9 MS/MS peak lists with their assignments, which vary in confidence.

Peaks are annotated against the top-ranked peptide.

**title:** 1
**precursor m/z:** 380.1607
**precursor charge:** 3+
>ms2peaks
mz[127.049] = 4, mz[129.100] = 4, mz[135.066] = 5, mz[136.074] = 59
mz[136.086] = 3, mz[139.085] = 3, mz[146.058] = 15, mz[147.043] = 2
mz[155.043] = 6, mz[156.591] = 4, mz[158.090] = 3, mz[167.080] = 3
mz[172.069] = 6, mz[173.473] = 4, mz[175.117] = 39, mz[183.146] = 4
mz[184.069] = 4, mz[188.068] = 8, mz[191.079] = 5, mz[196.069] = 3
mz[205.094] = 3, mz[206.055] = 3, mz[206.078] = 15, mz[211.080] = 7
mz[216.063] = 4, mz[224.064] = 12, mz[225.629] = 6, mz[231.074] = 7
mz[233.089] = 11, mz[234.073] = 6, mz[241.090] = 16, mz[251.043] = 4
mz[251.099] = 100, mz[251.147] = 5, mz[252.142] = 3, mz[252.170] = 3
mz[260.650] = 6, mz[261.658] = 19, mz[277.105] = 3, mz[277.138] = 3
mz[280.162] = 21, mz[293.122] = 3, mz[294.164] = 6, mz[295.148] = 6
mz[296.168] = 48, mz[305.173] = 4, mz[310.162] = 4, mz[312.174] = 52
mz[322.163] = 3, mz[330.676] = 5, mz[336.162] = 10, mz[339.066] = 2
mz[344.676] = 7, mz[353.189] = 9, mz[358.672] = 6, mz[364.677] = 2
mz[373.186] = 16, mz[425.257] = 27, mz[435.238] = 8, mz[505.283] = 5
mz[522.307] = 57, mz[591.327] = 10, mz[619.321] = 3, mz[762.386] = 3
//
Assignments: a2+ 251.10, imm. Y 136.07, y4+ 522.31, y2+ 312.17, y5-H3PO4++ 296.17, y1+ 175.12, y3+ 425.26, y4++ 261.66, y5-H3PO4+ 591.33, y6-H3PO4++ 353.19, y2-NH3+ 295.15, internal-GN 172.07, y2-H2O+ 294.16, internal-LH 251.15, y4-NH3+ 505.28, y2++ 156.59, y7-H3PO4+ 762.39, y1-NH3+ 158.09, internal-GNS[+79.9663] 339.07
Assignment: DYGNS[+79.9663]PLHR
ID confidence: 99%
Other contenders: nothing close
Chemical formula: C45H68N15O18P
Precursor neutral mass: 1137.460 Da

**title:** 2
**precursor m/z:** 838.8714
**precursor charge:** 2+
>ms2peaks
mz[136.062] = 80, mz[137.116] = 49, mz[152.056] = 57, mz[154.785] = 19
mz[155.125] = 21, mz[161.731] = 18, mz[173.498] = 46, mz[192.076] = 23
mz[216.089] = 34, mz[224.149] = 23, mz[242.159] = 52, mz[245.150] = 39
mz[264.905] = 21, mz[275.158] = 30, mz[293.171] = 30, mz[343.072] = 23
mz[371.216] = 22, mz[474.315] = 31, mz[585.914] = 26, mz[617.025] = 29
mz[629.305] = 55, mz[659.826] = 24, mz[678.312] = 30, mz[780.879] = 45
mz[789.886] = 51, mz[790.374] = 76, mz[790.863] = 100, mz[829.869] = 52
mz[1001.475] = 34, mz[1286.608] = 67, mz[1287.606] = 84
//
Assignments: none
Assignment: no reliable match
Precursor neutral mass: 1675.728 Da

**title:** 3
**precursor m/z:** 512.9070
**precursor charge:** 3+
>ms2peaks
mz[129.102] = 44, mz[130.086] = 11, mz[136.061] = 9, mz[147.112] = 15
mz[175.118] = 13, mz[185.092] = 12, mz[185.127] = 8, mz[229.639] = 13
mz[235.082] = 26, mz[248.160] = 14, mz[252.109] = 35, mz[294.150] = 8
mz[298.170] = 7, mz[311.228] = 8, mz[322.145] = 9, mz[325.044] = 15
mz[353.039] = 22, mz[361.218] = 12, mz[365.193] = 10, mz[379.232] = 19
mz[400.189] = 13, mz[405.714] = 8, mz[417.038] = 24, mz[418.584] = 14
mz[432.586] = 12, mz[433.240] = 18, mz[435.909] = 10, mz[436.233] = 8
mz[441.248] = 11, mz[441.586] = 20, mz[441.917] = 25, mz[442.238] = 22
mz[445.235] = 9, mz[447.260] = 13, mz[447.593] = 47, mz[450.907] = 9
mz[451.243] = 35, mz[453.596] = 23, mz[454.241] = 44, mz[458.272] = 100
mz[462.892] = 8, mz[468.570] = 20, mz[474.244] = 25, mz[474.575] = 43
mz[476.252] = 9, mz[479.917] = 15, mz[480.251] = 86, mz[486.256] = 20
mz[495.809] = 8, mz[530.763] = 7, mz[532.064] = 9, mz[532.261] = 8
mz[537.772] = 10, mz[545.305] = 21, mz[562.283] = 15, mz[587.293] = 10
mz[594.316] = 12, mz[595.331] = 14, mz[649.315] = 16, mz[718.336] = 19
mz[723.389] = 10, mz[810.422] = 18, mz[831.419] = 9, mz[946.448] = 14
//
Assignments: p-H3PO4+++ 480.25, y1-H2O+ 129.10, b2+ 252.11, b2-NH3+ 235.08, y7-H3PO4+ 718.34, y4+ 433.24, y6+ 649.32, y1+ 147.11, y5+ 562.28, y9-H3PO4+ 946.45, y2+ 248.16, y11-H3PO4++ 594.32, y1-NH3+ 130.09, y10-H3PO4++ 537.77, b3+ 365.19, y8-H3PO4+ 831.42, b10-H3PO4++ 532.26
Assignment: NHLKDLS[+79.9663]SEGQTK
ID confidence: 90%
Other contenders: NHLKDLSS[+79.9663]EGQTK [5%]
Chemical formula: C60H102N19O26P
Precursor neutral mass: 1535.699 Da

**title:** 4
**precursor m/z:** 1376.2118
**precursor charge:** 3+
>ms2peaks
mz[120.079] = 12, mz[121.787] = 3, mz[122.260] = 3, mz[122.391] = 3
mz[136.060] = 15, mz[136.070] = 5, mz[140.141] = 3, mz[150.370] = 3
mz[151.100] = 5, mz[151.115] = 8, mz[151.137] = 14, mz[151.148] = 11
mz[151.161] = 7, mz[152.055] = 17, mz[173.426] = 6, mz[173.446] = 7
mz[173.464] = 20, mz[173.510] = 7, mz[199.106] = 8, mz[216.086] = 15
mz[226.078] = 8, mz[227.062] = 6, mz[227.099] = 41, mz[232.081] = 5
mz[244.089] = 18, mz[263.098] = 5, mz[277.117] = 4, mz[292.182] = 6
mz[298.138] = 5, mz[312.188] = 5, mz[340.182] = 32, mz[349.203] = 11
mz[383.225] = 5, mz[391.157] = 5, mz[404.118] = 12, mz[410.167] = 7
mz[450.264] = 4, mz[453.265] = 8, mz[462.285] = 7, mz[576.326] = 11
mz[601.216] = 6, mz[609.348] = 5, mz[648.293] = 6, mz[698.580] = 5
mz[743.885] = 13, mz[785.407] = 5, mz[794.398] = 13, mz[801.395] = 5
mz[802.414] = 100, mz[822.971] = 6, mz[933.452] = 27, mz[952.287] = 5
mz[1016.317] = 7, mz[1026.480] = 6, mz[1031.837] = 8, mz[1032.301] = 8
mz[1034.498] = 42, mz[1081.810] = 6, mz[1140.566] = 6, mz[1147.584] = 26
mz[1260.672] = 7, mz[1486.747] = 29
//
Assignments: none
Assignment: no peptide assigned
Precursor neutral mass: 4125.614 Da

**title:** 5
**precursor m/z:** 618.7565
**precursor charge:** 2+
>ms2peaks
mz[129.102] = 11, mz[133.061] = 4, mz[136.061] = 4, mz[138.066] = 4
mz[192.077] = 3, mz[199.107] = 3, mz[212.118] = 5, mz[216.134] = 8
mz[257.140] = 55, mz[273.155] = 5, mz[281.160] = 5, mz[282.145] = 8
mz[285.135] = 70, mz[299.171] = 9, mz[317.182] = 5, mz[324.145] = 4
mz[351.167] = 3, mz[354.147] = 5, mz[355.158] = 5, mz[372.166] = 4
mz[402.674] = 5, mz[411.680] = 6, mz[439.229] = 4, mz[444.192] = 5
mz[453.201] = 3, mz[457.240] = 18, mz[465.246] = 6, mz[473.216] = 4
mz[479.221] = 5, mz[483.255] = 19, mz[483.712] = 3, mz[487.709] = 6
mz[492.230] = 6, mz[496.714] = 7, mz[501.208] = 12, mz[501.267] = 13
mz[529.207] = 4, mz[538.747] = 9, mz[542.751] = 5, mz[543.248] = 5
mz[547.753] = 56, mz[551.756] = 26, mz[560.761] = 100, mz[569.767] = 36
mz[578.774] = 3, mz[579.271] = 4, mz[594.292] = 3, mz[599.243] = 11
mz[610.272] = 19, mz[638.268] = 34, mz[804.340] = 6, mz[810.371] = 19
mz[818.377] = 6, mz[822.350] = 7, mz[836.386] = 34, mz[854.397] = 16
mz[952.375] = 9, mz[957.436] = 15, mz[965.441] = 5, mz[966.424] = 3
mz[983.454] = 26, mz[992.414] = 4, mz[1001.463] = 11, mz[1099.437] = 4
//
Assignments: b2+ 285.14, a2+ 257.14, p-H3PO4++ 569.77, b5+ 638.27, a5+ 610.27, y8-H3PO4+ 854.40, y5-H3PO4+ 501.27, b4+ 501.21, y9-H3PO4+ 1001.46, y1-H2O+ 129.10, y5+ 599.24, y8+ 952.38, y2-H3PO4+ 216.13, b9-H3PO4++ 496.71, b7+ 822.35, b7-H2O+ 804.34, b7++ 411.68, b7-H2O++ 402.67, y3-H3PO4+ 317.18, b9-H3PO4+ 992.41, a4+ 473.22, b3+ 372.17, y9+ 1099.44, b8-H2O++ 453.20
Assignment: HFSEHPSTS[+79.9663]K
ID confidence: 75%
Other contenders: HFSEHPST[+79.9663]SK [20%]
Precursor neutral mass: 1235.498 Da

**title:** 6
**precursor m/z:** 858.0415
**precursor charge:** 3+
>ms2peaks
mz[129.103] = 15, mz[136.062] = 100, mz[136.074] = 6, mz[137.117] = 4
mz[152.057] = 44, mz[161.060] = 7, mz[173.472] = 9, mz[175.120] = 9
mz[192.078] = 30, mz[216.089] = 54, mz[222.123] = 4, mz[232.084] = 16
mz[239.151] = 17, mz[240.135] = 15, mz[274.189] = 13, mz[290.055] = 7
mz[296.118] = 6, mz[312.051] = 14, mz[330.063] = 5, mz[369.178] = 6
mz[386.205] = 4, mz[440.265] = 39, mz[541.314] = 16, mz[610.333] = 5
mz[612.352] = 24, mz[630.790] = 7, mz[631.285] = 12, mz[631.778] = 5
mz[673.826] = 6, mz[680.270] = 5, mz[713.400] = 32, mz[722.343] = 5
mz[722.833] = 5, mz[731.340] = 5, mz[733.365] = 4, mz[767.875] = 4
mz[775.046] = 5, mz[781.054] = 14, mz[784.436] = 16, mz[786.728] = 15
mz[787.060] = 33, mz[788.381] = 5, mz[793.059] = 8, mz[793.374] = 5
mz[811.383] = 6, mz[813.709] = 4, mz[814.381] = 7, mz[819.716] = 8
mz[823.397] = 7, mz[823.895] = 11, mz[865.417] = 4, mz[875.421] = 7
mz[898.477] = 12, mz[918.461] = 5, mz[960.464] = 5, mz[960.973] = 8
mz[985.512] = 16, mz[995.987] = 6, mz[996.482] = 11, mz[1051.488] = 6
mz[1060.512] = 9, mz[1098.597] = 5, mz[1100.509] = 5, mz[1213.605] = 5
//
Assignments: y4-H3PO4+ 440.27, y7-H3PO4+ 713.40, y6-H3PO4+ 612.35, b2-H2O+ 239.15, y10-H3PO4+ 985.51, y8-H3PO4+ 784.44, y5-H3PO4+ 541.31, b2-NH3+ 240.14, y2+ 274.19, b11++ 631.29, y9-H3PO4+ 898.48, y9+ 996.48, y1+ 175.12, y7+ 811.38, b3-NH3+ 369.18, y12-H3PO4+ 1213.61, y11-H3PO4+ 1098.60, y7-H2O+ 793.37, b11++ iso1 631.78, b6-NH3+ 610.33, b18-H3PO4++ 918.46, b12-NH3++ 680.27, b3+ 386.21, y14-H3PO4++ 733.37, y8-NH3+ 865.42
Assignment: QKEAGLS[+79.9663]QSHDDLSNATATPS[+79.9663]VR
ID confidence: 50%
Other contenders: QKEAGLSQS[+79.9663]HDDLSNATATPS[+79.9663]VR [45%]
Precursor neutral mass: 2571.103 Da

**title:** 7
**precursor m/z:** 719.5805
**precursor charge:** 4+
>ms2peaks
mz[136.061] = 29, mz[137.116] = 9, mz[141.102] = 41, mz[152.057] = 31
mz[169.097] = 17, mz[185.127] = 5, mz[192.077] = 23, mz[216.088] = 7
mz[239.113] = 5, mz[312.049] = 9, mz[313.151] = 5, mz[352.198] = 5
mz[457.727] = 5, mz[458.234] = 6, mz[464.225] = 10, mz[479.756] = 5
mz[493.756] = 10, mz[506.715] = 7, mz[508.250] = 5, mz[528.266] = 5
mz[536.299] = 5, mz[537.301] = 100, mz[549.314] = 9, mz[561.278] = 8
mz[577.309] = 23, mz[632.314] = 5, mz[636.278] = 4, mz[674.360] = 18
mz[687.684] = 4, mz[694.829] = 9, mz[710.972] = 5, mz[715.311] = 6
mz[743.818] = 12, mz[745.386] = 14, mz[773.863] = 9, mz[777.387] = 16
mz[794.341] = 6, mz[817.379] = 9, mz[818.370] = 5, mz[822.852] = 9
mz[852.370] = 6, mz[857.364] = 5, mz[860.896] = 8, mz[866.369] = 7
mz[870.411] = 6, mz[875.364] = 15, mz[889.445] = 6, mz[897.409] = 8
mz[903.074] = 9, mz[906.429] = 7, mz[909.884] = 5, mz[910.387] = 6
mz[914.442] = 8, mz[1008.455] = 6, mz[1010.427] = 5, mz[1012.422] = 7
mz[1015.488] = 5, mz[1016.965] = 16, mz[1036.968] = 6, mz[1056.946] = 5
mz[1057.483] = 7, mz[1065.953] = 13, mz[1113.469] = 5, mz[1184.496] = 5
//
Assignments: y5+ 537.30, a2+ 141.10, internal-PQTHL 577.31, internal-PPQTHL 674.36, b2+ 169.10, y24-H3PO4++ 1016.97, y9-H3PO4+ 777.39, y9+ 875.36, y24++ 1065.95, y16++ 743.82, internal-PQTH 464.23, b10++ 493.76, y29+++ 903.07, y18++ 822.85, y18-H3PO4++ 773.86, y19-H3PO4++ 817.38, y16-H3PO4++ 694.83, internal-PPQTH 561.28, y20-H3PO4++ 860.90, y10-H3PO4+ 914.44, y19++ 866.37, y10++ 506.72, y10+ 1012.42, y17++ 794.34, y15++ 715.31, y20++ iso1 910.39, b6+ 632.31, y24-H2O++ 1056.95, y11+ 1113.47, y11-H3PO4+ 1015.49, internal-TH 239.11, internal-THL 352.20, y11-H3PO4++ 508.25, y20++ 909.88, y10-H3PO4++ 457.73, internal-PSGA 313.15, y24+++ 710.97, y1+ 185.13, y12+ 1184.50, y13++ 636.28
Assignment: APPQTHLPSGASSGTGSASATHGGGS[+79.9663]PPGTR[+10.0083]
ID confidence: 99%
Other contenders: nothing close
Chemical formula: C108[13C]6H182N35[15N]4O46P
Precursor neutral mass: 2874.293 Da

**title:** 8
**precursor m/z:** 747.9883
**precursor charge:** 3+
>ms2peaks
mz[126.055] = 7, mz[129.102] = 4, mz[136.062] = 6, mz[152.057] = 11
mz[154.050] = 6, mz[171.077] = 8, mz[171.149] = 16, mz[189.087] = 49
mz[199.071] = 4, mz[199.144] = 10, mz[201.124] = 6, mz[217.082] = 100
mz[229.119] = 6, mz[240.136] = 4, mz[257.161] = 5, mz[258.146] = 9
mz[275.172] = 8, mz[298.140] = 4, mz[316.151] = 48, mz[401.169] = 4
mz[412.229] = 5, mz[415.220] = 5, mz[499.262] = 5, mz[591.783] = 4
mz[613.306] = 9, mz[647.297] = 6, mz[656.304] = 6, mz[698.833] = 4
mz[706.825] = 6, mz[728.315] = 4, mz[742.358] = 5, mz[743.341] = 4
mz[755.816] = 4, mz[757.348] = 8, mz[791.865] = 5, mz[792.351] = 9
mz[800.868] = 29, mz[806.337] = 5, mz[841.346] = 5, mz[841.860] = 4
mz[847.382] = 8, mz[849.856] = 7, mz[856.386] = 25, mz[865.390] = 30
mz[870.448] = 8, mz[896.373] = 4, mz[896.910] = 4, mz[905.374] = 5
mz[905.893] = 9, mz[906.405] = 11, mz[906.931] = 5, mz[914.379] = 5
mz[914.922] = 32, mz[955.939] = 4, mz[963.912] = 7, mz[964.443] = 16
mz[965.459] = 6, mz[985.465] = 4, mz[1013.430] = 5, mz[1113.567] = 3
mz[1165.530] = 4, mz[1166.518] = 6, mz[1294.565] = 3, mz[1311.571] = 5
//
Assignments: b2+ 217.08, a2+ 189.09, b3+ 316.15, y16-H3PO4++ 914.92, y15-H3PO4++ 865.39, y14-H3PO4++ 800.87, y17-H3PO4++ 964.44, internal-VV-CO 171.15, internal-VV 199.14, y2-NH3+ 258.15, y5+ 613.31, y7+ 870.45, y13-H3PO4++ 757.35, y2+ 275.17, y14++ 849.86, y16++ 963.91, y12-H3PO4++ 706.83, internal-EV-CO 201.12, internal-EV 229.12, y11-H3PO4++ 656.30, y14-NH3++ 841.35, y15++ 914.38, y6+ 742.36, b4+ 415.22, y15-H2O++ 905.37, y17++ 1013.43, y13++ 806.34, y2-H2O+ 257.16, y3+ 412.23, y4+ 499.26, y1-H2O+ 129.10, y10-H3PO4++ 591.78, b3-H2O+ 298.14, y8+ 985.47, b2-H2O+ 199.07, y12++ 755.82, y14-NH3++ iso1 841.86
Assignment: SEVVESTTES[+79.9663]QDKENSHQK
ID confidence: 98%
Other contenders: nothing close
Chemical formula: C86H141N26O42P
Precursor neutral mass: 2240.943 Da

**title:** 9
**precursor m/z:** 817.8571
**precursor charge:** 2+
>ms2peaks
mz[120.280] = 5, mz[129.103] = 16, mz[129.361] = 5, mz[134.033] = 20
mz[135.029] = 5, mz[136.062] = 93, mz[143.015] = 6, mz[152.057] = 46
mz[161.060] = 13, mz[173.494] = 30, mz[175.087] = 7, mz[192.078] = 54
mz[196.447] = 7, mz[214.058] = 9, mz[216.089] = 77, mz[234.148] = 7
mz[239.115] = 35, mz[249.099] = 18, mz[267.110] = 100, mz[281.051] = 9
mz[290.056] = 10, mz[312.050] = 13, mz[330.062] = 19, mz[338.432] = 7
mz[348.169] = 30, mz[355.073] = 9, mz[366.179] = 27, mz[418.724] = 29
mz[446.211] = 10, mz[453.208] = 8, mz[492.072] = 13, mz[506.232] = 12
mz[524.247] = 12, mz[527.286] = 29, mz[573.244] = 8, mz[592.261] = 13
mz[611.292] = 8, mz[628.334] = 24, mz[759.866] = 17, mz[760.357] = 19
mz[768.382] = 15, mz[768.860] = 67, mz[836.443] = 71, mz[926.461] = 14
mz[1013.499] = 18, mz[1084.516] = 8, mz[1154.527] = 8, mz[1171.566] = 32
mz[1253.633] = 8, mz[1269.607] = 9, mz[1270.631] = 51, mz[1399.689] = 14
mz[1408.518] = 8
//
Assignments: b2+ 267.11, p-H3PO4++ 768.86, y13-H3PO4+ 1270.63, a2+ 239.12, y12-H3PO4+ 1171.57, b3-H2O+ 348.17, y5+ 527.29, b3+ 366.18, y6+ 628.33, y10-H3PO4+ 1013.50, b2-H2O+ 249.10, y9-H3PO4+ 926.46, y14-H3PO4+ 1399.69, b5-H2O+ 506.23, b5+ 524.25, b4+ 453.21, b6+ 611.29, y11-H3PO4+ 1084.52
Assignment: HEVSASTQS[+79.9663]TPASSR[+10.0083]
ID confidence: 70%
Other contenders: HEVSAST[+79.9663]QSTPASSR[+10.0083] [20%]; HEVSASTQST[+79.9663]PASSR[+10.0083] [5%]
Precursor neutral mass: 1633.700 Da

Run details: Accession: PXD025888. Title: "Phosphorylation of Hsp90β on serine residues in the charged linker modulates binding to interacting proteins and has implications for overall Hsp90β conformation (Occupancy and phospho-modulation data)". The sample was sourced from Homo sapiens. Acquisition was done on Orbitrap Fusion.